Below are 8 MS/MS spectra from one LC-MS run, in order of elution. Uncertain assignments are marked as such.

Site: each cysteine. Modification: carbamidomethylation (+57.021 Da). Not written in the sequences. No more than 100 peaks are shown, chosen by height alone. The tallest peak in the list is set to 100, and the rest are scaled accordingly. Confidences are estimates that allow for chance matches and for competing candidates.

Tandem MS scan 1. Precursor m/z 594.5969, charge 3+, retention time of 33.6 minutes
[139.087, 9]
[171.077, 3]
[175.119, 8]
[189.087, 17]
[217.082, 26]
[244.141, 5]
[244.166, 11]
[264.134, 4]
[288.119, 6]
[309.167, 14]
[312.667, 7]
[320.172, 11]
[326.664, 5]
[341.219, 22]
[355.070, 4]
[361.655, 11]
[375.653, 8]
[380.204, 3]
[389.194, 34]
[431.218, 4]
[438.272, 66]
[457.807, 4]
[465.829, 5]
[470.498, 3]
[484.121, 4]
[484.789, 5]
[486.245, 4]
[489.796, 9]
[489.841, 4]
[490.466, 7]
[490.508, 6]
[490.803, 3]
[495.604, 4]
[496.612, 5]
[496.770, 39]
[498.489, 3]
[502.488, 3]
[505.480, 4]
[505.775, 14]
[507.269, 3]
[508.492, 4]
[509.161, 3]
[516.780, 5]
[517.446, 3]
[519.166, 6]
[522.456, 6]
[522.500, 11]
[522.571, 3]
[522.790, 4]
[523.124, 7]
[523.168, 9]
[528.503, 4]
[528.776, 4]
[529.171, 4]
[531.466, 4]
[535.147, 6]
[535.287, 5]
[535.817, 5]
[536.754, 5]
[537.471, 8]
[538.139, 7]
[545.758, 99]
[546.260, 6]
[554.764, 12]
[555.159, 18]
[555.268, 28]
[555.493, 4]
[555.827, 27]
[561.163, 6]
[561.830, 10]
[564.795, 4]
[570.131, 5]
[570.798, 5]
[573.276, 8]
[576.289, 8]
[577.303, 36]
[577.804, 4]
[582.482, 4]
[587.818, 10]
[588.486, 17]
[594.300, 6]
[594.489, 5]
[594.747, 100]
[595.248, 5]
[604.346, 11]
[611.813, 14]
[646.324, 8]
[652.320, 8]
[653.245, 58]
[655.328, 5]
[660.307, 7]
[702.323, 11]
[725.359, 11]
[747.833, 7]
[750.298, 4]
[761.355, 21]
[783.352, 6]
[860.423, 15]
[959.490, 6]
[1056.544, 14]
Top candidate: SEASSS(ph)PPVVTSSSHSR 95%
PTMs: phosphorylation on S6 | Elemental formula: C68H113N22O32P | Calculated mass: 1780.7629 Da | Source protein: Transcription factor SOX-2 (Sox2, P48432) | Location: 248-264 | Species: Mus musculus
Peaks accounted for: 175.119: y1, 189.087: a2, 217.082: b2, 244.141: y2-H2O, 288.119: b3, 486.245: y4, 522.571: y15^3, 528.776: y10^2, 555.268: y5-H2O, 573.276: y5, 577.303: y11^2, 577.804: y11^2+i, 611.813: y12-H3PO4^2, 655.328: y13-H3PO4^2, 660.307: y6, 747.833: y14^2, 761.355: y7, 783.352: y15^2, 860.423: y8, 959.490: y9, 1056.544: y10

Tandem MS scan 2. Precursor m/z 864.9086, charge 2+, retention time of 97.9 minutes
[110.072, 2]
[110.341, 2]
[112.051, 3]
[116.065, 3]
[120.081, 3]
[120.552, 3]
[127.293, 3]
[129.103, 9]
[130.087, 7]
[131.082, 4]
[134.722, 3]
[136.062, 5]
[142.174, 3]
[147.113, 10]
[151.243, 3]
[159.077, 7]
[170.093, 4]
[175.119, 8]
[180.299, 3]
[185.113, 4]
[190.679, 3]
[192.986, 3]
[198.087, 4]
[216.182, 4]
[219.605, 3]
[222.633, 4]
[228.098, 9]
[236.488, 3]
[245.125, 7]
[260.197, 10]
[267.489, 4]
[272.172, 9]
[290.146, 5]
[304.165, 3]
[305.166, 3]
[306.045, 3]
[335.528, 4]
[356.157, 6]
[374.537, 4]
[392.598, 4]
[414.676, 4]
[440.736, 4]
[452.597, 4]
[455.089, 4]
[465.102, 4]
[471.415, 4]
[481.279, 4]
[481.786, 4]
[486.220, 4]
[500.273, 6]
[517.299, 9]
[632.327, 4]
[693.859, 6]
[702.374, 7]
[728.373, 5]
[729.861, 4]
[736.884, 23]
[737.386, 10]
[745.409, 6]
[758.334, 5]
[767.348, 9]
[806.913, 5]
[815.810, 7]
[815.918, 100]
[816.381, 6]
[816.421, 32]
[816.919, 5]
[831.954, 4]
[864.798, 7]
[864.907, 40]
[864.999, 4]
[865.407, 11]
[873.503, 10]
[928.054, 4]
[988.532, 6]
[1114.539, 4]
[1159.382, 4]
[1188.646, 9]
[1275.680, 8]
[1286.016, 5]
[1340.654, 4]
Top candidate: SAS(ph)QSSLDKLDQELK 99%
PTMs: phosphorylation on S3 | Elemental formula: C68H118N19O31P | Calculated mass: 1727.7979 Da | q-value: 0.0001 | Source protein: C-Jun-amino-terminal kinase-interacting protein 4 (Spag9, Q58A65) | Location: 728-742 | Species: Mus musculus
Peaks accounted for: 129.103: y1-H2O, 130.087: y1-NH3, 131.082: a2, 147.113: y1, 159.077: b2, 228.098: b3-H3PO4, 260.197: y2, 356.157: b4-H3PO4, 486.220: internal LDQE, 500.273: y4-NH3, 517.299: y4, 632.327: y5, 693.859: y12-NH3^2, 702.374: y12^2, 736.884: y13-H3PO4^2, 737.386: y13-H3PO4^2+i, 745.409: y6, 758.334: b8-H3PO4, 815.918: p-H3PO4^2, 816.421: p-H3PO4^2+i, 816.919: p-H3PO4^2+2i, 864.907: p^2, 865.407: p^2+i, 873.503: y7, 988.532: y8, 1114.539: b11-H3PO4, 1188.646: y10, 1275.680: y11

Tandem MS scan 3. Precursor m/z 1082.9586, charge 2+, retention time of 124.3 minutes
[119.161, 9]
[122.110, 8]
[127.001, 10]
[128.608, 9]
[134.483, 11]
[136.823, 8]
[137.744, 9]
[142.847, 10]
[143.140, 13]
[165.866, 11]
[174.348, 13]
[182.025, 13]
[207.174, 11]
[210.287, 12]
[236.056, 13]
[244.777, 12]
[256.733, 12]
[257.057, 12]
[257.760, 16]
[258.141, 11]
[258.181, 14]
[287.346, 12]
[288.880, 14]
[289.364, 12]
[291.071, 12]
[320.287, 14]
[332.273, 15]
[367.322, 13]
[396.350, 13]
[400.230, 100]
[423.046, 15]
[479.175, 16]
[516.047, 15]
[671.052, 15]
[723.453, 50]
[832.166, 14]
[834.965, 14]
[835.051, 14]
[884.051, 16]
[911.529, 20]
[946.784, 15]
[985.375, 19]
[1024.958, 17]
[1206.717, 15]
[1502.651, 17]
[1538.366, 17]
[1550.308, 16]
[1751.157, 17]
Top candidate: GPAGNDDEESS(ph)DSTPLLPGAR 30%; or GPAGNDDEES(ph)SDSTPLLPGAR 30%; or other 40%
These differ only in where the modification sits.
Peaks accounted for, assuming the first: 400.230: y4, 723.453: y7, 911.529: y9

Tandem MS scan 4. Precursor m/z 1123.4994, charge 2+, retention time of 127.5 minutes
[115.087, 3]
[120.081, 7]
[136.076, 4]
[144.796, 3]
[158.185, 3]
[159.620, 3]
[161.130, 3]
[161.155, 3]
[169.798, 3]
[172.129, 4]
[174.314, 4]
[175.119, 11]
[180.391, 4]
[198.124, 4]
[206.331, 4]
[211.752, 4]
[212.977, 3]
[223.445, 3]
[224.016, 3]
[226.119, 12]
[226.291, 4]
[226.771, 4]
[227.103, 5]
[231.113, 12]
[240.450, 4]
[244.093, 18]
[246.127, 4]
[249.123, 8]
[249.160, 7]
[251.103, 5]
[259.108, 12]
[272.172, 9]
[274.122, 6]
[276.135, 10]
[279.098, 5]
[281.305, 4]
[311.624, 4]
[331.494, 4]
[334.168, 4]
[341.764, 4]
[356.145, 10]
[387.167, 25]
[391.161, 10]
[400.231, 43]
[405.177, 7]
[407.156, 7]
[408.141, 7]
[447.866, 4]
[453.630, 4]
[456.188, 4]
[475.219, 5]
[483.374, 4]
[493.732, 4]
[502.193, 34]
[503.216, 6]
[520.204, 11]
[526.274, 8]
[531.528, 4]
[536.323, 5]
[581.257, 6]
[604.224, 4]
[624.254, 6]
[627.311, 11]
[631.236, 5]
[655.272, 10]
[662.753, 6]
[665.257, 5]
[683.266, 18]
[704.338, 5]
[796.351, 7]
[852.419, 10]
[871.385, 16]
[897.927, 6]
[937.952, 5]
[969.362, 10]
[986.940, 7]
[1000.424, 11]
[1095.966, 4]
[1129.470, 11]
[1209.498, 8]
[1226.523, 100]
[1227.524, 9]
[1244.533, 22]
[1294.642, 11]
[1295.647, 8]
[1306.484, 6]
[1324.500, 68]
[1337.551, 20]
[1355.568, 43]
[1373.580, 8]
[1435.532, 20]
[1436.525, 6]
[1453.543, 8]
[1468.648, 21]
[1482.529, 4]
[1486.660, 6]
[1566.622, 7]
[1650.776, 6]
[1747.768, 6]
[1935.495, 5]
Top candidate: LCPQPEEPYLS(ph)PQPEEPR 90%
PTMs: phosphorylation on S11 | Elemental formula: C95H145N24O35PS | Calculated mass: 2244.9763 Da | Source protein: Histone-lysine N-methyltransferase 2D (Kmt2d, Q6PDK2) | Location: 717-734 | Species: Mus musculus
Peaks accounted for: 136.076: immonium Y, 175.119: y1, 246.127: a2, 272.172: y2, 274.122: b2, 627.311: y5, 852.419: y7, 937.952: y16-H3PO4^2, 986.940: y16^2, 1294.642: y11-H3PO4, 1295.647: y11-H3PO4+i, 1747.768: y14

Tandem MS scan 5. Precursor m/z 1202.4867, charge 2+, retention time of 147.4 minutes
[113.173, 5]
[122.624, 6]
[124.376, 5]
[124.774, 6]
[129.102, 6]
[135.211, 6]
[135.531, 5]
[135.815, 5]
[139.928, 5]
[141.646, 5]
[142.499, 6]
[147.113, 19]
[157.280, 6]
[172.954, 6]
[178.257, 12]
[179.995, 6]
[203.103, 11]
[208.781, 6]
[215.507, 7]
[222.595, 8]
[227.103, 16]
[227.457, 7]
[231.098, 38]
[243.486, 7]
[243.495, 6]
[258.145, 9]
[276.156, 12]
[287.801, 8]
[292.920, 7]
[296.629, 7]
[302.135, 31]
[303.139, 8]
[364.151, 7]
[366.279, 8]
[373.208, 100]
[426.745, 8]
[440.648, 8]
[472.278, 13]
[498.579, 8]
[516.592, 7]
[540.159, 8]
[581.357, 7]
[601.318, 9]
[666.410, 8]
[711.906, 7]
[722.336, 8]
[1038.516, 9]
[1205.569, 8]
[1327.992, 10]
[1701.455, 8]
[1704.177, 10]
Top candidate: TEALEDS(ph)EDEDQDFVEVPEK 90%
PTMs: phosphorylation on S7 | Elemental formula: C97H147N22O47P | Calculated mass: 2402.9527 Da | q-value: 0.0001 | Source protein: UV-stimulated scaffold protein A (Uvssa, Q9D479) | Location: 397-416 | Species: Mus musculus
Peaks accounted for: 129.102: y1-H2O, 147.113: y1, 203.103: a2, 227.103: internal PE, 231.098: b2, 258.145: y2-H2O, 276.156: y2, 302.135: b3, 303.139: b3+i, 373.208: y3, 472.278: y4, 601.318: y5, 1205.569: y10

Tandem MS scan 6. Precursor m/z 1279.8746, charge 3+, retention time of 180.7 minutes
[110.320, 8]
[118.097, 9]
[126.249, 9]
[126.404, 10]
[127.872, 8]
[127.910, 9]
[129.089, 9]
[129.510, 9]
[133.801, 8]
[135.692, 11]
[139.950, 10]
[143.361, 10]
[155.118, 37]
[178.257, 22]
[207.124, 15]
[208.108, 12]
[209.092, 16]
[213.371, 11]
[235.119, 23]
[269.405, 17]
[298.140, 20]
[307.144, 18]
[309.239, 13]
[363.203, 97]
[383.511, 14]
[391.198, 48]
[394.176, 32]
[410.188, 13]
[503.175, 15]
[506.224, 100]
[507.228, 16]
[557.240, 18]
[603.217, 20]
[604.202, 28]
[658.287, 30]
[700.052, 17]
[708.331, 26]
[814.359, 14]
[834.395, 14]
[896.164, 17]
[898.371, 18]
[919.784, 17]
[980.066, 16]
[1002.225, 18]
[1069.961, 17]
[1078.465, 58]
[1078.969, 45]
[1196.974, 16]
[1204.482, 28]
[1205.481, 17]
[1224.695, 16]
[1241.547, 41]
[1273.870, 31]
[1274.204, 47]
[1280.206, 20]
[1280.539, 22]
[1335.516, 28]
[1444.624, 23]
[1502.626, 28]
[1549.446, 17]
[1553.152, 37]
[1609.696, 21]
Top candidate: QPS(ph)IDLTDDDQTSSVPHSAISDIMSSDQETYSCK 60%; or other 40%
Peaks accounted for: 208.108: b2-H2O, 209.092: b2-NH3, 307.144: y2, 394.176: y3, 557.240: y4, 603.217: b5-H2O, 604.202: b5-NH3, 658.287: y5, 898.371: y7-NH3, 1069.961: y19-NH3^2, 1078.465: y19^2, 1078.969: y19^2+i, 1204.482: y10, 1205.481: y10+i, 1273.870: p-H2O^3, 1274.204: p-H2O^3+i, 1335.516: y11, 1444.624: y26^2

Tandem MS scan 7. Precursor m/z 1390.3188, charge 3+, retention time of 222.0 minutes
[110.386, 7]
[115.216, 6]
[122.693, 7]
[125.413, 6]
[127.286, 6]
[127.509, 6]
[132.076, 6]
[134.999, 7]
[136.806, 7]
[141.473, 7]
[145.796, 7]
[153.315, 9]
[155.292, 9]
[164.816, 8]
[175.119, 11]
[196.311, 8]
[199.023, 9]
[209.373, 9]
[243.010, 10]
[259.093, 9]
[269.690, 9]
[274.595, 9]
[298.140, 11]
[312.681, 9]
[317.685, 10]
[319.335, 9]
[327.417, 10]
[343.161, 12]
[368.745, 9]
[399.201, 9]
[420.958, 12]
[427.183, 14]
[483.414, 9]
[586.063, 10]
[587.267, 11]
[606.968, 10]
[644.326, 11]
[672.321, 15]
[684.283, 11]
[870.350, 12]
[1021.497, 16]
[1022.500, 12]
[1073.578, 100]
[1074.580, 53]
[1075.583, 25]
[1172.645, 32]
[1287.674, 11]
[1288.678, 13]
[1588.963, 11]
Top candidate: EVTGEGVPEDPQGGS(ph)PLAEVVPAEEEQADVPVCSAASLLR 60%; or other 40%
Peaks accounted for: 175.119: y1, 298.140: internal PAE, 343.161: internal GEGV, 427.183: internal PAEE, 644.326: a7, 672.321: b7, 684.283: internal PAEEEQ, 1021.497: y19^2, 1073.578: y10, 1074.580: y10+i, 1075.583: y10+2i, 1172.645: y11, 1287.674: y12, 1288.678: y12+i

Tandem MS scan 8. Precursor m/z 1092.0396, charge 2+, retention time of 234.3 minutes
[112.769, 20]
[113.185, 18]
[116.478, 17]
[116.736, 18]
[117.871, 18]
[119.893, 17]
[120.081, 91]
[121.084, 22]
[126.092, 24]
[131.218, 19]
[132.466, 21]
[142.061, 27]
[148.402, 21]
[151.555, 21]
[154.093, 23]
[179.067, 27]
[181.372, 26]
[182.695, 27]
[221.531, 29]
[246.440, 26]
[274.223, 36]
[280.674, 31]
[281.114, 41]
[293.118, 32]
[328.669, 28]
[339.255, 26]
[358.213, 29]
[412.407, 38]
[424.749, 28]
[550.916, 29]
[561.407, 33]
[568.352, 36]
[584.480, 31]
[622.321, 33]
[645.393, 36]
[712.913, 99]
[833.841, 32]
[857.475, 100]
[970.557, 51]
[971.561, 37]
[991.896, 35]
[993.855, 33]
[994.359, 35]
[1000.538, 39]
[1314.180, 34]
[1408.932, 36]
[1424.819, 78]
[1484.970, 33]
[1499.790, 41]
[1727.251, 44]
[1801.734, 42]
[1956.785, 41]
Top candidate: S(ph)FSLDEPPLFIPDNIATVK 45%; or SFS(ph)LDEPPLFIPDNIATVK 10%; or other 45%
These differ only in where the modification sits.
Peaks accounted for, assuming the first: 120.081: immonium F, 121.084: immonium F+i, 358.213: internal PLF, 568.352: internal PPLFI, 645.393: y6, 712.913: y13^2, 857.475: y8, 970.557: y9, 971.561: y9+i, 1424.819: y13

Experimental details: Taxonomy: Mus musculus. Sample details: material: cerebellar neural progenitor cells (primary culture); extract: phosphopeptides. Proteins were digested with trypsin. Acquired on LTQ Orbitrap Elite.